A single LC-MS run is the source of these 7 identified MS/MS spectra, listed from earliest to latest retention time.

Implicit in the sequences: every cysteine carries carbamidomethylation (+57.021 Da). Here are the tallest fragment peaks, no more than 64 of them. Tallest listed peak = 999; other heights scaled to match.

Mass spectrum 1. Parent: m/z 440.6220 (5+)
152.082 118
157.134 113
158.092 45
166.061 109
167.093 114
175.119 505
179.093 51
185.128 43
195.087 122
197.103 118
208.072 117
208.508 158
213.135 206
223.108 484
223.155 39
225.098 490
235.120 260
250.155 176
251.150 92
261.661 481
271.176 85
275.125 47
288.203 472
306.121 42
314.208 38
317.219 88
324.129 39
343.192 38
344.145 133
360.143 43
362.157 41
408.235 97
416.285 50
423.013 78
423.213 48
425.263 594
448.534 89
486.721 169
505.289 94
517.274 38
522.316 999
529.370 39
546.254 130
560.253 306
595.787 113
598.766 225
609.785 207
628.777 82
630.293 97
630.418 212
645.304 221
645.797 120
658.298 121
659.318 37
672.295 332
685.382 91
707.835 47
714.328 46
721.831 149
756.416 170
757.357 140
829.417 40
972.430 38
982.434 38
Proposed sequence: SHHGEHERPEFVAYPHLR via the M+1 peak
Confidence in the match: confident, 99%
Ions assigned:
175.119	y1+
288.203	y2+
425.263	y3+
213.135	y3++
522.316	y4+
261.661	y4++
685.382	y5+
343.192	y5++
756.416	y6+
423.013	y17^5
225.098	b2+
362.157	b3+
598.766	b10++
672.295	b11++
448.534	b11+++
721.831	b12++
757.357	b13++
158.092	y1-NH3+
271.176	y2-NH3+
408.235	y3-NH3+
505.289	y4-NH3+
344.145	b3-H2O+
197.103	a2+
167.093	internal HG-CO
195.087	internal HG
223.155	internal HL-CO
235.120	internal PH
251.150	internal HL
275.125	internal HH
306.121	internal HGE-H2O
324.129	internal HGE
423.213	internal HER

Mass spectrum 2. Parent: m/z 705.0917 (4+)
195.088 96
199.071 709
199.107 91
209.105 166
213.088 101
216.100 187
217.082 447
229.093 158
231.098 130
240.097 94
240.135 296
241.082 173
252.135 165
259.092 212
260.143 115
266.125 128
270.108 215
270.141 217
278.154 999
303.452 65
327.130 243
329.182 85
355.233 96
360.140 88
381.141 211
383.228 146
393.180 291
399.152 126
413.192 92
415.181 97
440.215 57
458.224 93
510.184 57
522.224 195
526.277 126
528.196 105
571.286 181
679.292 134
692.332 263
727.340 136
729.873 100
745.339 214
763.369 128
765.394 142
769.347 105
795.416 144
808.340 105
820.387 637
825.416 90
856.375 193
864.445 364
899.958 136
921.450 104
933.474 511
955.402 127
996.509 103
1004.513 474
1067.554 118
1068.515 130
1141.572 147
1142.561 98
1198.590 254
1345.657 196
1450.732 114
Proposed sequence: DTQGTEEEKAPTALFGHALGAGLEDMK via the M+1 peak
Confidence in the match: confident, 98%
Ions assigned:
278.154	y2+
393.180	y3+
522.224	y4+
692.332	y6+
763.369	y7+
820.387	y8+
933.474	y9+
1004.513	y10+
1141.572	y11+
571.286	y11++
1198.590	y12+
1345.657	y13+
729.873	y14++
765.394	y15++
864.445	y17++
899.958	y18++
217.082	b2+
260.143	y2-H2O+
199.071	b2-H2O+
327.130	b3-H2O+
727.340	b14-H2O++
195.088	internal GH
199.107	internal PT
209.105	internal HA
213.088	internal TE-H2O
231.098	internal TE
241.082	internal EE-H2O
259.092	internal EE
266.125	internal GHA
329.182	internal EKA
360.140	internal TEE
383.228	internal PTAL
413.192	internal FGHA
415.181	internal GLED
458.224	internal EEKA

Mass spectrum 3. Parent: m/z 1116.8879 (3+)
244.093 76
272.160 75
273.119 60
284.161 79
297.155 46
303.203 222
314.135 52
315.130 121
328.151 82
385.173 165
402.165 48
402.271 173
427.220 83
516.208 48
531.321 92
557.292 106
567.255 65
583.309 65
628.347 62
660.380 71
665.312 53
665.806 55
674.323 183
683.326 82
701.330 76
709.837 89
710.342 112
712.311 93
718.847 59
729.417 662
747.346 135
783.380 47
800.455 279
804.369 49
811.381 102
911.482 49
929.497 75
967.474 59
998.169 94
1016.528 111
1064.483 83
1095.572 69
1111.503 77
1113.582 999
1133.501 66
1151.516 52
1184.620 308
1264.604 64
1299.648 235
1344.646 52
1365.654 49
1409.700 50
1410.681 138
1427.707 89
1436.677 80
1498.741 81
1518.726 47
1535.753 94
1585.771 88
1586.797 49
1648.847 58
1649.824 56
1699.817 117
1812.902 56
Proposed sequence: AFNNKGDGPYSLTAVINSAQDAPSEAPTEVGVK via the M+1 peak
Confidence in the match: confident, 99%
Ions assigned:
303.203	y3+
402.271	y4+
531.321	y5+
729.417	y7+
800.455	y8+
929.497	y9+
1016.528	y10+
1113.582	y11+
557.292	y11++
1184.620	y12+
1299.648	y13+
1427.707	y14+
1498.741	y15+
1585.771	y16+
1699.817	y17+
1812.902	y18+
747.346	b7+
804.369	b8+
1064.483	b10+
1151.516	b11+
1264.604	b12+
1365.654	b13+
683.326	b13++
1436.677	b14+
718.847	b14++
1535.753	b15+
1648.847	b16+
911.482	y9-H2O+
1095.572	y11-H2O+
1409.700	y14-H2O+
1410.681	y14-NH3+
1133.501	b11-H2O+
567.255	b11-H2O++
674.323	b13-H2O++
709.837	b14-H2O++
1518.726	b15-NH3+
244.093	internal QD
272.160	internal TAV
273.119	internal NSA
314.135	internal PSE
315.130	internal AQD
328.151	internal PTE
385.173	internal APSE
402.165	internal SAQD
427.220	internal PTEV
583.309	internal PTEVGV
710.342	b14-H2O++ isotope

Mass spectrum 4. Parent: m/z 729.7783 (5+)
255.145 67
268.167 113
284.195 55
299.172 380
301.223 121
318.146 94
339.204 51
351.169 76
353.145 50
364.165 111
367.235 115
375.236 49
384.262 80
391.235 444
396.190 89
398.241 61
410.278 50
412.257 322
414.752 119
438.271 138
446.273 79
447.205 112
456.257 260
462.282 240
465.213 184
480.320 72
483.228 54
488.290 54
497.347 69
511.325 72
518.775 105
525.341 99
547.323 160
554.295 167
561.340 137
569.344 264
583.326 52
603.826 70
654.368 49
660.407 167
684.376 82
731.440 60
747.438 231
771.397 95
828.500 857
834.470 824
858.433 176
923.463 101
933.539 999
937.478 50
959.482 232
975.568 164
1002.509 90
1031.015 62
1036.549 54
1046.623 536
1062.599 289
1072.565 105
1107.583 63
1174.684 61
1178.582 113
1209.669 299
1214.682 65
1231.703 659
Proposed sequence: KIHSQEEALAVMDVLHAMGPDTVVITSSDLPSPR via the M+1 peak
Confidence in the match: fairly confident, 90%
Ions assigned:
456.257	y4+
569.344	y5+
684.376	y6+
771.397	y7+
858.433	y8+
959.482	y9+
1072.565	y10+
923.463	b8+
1036.549	b9+
518.775	b9++
1107.583	b10+
554.295	b10++
603.826	b11++
1002.509	b18++
1031.015	b19++
255.145	y2-NH3+
1178.582	b22-H2O++

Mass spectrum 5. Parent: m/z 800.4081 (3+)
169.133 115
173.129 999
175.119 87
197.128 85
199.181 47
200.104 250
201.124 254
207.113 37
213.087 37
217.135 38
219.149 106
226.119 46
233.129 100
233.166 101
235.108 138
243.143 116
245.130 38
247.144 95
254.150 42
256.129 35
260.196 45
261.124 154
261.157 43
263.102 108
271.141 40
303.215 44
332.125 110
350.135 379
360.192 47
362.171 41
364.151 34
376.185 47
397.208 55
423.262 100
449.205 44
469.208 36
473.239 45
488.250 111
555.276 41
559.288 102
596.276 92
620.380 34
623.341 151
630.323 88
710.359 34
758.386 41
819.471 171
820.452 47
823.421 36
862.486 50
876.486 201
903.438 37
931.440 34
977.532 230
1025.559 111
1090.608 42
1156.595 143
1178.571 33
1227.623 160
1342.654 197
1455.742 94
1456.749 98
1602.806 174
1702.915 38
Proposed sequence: SIFSDFVFLDAMYNQGFIRK via the M+1 peak
Confidence in the match: confident, 99%
Ions assigned:
303.215	y2+
620.380	y5+
862.486	y7+
1025.559	y8+
1156.595	y9+
1227.623	y10+
1342.654	y11+
1455.742	y12+
1602.806	y13+
201.124	b2+
173.129	a2+
332.125	internal FSD-H2O
350.135	internal FSD
362.171	internal DFV
376.185	internal FLD
449.205	internal SDFV
1456.749	y12+ isotope

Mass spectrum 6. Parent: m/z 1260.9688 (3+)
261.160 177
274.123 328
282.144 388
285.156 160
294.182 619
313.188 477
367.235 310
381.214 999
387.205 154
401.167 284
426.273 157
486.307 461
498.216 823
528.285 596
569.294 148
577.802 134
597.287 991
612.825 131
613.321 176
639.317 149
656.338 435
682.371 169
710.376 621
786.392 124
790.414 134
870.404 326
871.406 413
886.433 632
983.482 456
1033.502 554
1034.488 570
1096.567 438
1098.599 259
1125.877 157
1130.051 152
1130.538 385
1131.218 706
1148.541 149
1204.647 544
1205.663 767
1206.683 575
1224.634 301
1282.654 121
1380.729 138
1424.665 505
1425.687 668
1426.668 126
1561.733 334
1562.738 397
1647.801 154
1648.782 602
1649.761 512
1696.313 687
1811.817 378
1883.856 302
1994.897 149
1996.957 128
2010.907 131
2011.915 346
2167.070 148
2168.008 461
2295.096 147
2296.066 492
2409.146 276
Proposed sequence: FLKPPSSEVLCILGAGVQ[+0.9840]AYSHYEVFTEQFSFK via the M+1 peak
Confidence in the match: fairly confident, 90%
Ions assigned:
294.182	y2+
381.214	y3+
528.285	y4+
656.338	y5+
886.433	y7+
1033.502	y8+
1424.665	y11+
1561.733	y12+
1648.782	y13+
1811.817	y14+
2011.915	y16+
2168.008	y18+
2296.066	y20+
1148.541	y20++
2409.146	y21+
1647.801	y29++
1696.313	y30++
1131.218	y30+++
261.160	b2+
486.307	b4+
639.317	y5-NH3+
1994.897	y16-NH3+
282.144	internal PPS
285.156	internal GAGV
387.205	internal LCI
401.167	internal PSSE
597.287	internal PPSSEV
613.321	internal PSSEVL
1562.738	y12+ isotope

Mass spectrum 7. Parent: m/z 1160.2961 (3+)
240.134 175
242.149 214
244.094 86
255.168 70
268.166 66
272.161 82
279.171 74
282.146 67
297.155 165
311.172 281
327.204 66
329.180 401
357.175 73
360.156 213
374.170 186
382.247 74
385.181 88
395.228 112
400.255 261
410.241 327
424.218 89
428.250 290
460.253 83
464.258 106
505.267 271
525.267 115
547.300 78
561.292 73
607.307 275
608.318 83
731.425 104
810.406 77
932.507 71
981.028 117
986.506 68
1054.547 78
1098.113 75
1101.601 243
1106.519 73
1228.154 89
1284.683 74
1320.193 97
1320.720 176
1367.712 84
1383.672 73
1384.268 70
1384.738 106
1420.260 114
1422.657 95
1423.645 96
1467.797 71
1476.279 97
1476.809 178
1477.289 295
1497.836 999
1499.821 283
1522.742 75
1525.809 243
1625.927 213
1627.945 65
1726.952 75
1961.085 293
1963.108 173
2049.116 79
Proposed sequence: SLAGVVNAQALTSAFSPHTKPWIGLAEALGALMR via the M+1 peak
Confidence in the match: fairly confident, 90%
Ions assigned:
547.300	y5+
731.425	y7+
1101.601	y11+
1497.836	y14+
1625.927	y15+
1726.952	y16+
932.507	y17++
1961.085	y18+
981.028	y18++
1098.113	y20++
1476.279	y28++
1525.809	y29++
272.161	b3+
329.180	b4+
428.250	b5+
1467.797	y28-NH3++
311.172	b4-H2O+
410.241	b5-H2O+
400.255	a5+
242.149	internal LAG
327.204	internal TKP
385.181	internal NAQA
464.258	internal PHTK

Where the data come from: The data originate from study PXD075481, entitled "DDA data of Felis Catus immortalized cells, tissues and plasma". Organism(s): Felis catus. Resource study building a PeptideAtlas of the domestic cat proteome from immortalized feline cell lines, several tissues and serum using DDA proteomics. Tissues come from a single healthy cat, acquired as technical replicate runs; the aim is identification coverage, not comparison between groups. Tissue homogenized in 8 M urea, reduced (TCEP), alkylated (iodoacetamide), trypsin digested, C18 cleaned; nanoLC DDA on Q Exactive HF, mostly 4 h gradients, three replicate runs per tissue. Experimental condition: material: brain tissue; health: healthy. Digestion: trypsin. How were the spectra acquired? On Q Exactive HF, using HCD.